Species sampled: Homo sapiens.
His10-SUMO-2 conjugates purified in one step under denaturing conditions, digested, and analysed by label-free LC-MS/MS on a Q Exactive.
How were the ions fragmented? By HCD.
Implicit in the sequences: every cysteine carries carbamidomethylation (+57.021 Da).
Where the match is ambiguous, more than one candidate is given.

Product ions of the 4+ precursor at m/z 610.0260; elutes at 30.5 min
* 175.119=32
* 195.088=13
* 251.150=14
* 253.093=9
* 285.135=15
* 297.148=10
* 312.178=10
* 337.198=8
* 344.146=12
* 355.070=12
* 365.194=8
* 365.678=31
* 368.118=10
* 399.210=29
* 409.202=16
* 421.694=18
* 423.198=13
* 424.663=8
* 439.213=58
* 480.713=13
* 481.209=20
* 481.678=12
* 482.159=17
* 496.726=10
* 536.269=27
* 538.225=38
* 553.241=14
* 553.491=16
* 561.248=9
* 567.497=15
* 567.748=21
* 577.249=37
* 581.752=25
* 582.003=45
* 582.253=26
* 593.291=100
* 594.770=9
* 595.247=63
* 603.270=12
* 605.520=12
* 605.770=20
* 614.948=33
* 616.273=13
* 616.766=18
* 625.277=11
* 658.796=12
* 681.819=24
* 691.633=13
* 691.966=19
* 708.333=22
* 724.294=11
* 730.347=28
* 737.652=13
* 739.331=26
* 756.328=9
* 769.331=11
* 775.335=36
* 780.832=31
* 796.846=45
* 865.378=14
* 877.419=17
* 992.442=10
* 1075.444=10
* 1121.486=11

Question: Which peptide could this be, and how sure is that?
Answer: LGGHDDLHDDLQEDFHGHSHR 99%

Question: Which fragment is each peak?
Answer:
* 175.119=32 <y1>
* 195.088=13 <internal GH>
* 251.150=14 <internal LH>
* 253.093=9 <internal HD>
* 285.135=15 <internal FH>
* 297.148=10 <y5++>
* 312.178=10 <y2>
* 337.198=8 <a4>
* 344.146=12 <internal DDL>
* 355.070=12 <?>
* 365.194=8 <b4>
* 365.678=31 <y6++>
* 368.118=10 <internal HDD>
* 399.210=29 <y3>
* 409.202=16 <?>
* 421.694=18 <?>
* 423.198=13 <b8++>
* 424.663=8 <?>
* 439.213=58 <y7++>
* 480.713=13 <b9++>
* 481.209=20 <?>
* 481.678=12 <?>
* 482.159=17 <?>
* 496.726=10 <y8++>
* 536.269=27 <y4>
* 538.225=38 <b10++>
* 553.241=14 <y18++++>
* 553.491=16 <y18++++ isotope>
* 561.248=9 <y9++>
* 567.497=15 <y19++++>
* 567.748=21 <y19++++ isotope>
* 577.249=37 <y14+++>
* 581.752=25 <y20++++>
* 582.003=45 <y20++++ isotope>
* 582.253=26 <y20++++ 2nd isotope>
* 593.291=100 <y5>
* 594.770=9 <b11++>
* 595.247=63 <b6>
* 603.270=12 <?>
* 605.520=12 <parent-H2O++++>
* 605.770=20 <parent-NH3++++>
* 614.948=33 <y15+++>
* 616.273=13 <y10-H2O++>
* 616.766=18 <y10-NH3++>
* 625.277=11 <y10++>
* 658.796=12 <b12++>
* 681.819=24 <y11++>
* 691.633=13 <y17+++>
* 691.966=19 <y17+++ isotope>
* 708.333=22 <b7>
* 724.294=11 <?>
* 730.347=28 <y6>
* 737.652=13 <?>
* 739.331=26 <y12++>
* 756.328=9 <y19+++>
* 769.331=11 <?>
* 775.335=36 <y20+++>
* 780.832=31 <b14++>
* 796.846=45 <y13++>
* 865.378=14 <y14++>
* 877.419=17 <y7>
* 992.442=10 <y8>
* 1075.444=10 <b10>
* 1121.486=11 <y9>